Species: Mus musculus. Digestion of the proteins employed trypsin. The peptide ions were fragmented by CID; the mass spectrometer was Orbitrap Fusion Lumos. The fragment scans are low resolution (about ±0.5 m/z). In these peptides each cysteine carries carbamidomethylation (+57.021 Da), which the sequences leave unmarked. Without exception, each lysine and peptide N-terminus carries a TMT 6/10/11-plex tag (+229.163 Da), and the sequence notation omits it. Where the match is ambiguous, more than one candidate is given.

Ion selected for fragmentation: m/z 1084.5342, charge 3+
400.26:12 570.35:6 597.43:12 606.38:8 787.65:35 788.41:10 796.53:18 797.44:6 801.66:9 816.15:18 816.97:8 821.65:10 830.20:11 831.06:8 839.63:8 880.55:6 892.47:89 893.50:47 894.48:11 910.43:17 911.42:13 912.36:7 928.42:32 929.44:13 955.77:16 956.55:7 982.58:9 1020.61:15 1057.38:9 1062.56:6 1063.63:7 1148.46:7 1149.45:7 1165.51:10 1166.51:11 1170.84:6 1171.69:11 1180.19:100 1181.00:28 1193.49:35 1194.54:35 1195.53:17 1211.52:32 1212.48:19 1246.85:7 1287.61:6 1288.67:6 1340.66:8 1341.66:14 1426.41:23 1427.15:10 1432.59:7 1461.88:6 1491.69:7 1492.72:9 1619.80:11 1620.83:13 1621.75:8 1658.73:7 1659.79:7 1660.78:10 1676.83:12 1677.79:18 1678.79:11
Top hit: not identified
Observed mass: 3250.581 Da